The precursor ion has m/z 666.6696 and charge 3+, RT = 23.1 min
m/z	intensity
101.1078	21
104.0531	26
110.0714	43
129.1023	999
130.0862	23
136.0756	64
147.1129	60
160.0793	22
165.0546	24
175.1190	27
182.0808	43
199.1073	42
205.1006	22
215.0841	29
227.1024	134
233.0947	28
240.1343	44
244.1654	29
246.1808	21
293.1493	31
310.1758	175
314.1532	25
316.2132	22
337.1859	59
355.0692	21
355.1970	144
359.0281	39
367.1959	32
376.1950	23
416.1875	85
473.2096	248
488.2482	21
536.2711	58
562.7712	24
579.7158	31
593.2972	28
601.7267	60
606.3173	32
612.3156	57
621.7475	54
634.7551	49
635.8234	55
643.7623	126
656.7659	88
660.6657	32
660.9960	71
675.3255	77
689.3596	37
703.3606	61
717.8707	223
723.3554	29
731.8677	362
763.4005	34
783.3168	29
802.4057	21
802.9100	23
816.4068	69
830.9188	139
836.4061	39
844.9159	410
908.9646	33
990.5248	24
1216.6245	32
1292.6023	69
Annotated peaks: 182.0808 = y1 +Y | 310.1758 = y2 +K | 536.2711 = y4 +PE | 763.4005 = y13^2 | 473.2096 = b4 | 562.7712 = b9^2 | 675.3255 = b12^2 +PAG | 731.8677 = b13^2 +L | 844.9159 = b15^2 +PE | 908.9646 = b16^2 +K | 293.1493 = y2-17 | 723.3554 = b13-17^2 | 836.4061 = b15-17^2 | 660.6657 = p-18^3 | 660.9960 = p-17^3 | 337.1859 = int(PEK-18) | 355.1970 = int(PEK) | 101.1078 = imm K | 110.0714 = imm H | 136.0756 = imm Y
Peptide candidates:
- (cam)-SGRDPNHFRPAGLPEKY | very low
- SGRD(cam)PNHFRPAGLPEKY | very low
These differ only in where the modification sits.
Measured neutral mass: 1996.987 Da

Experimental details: organism=Homo sapiens. Sample conditions: material: HDL from plasma; clinical group: hemodialysis, non-diabetic. Digested with trypsin. Data acquired on Q Exactive.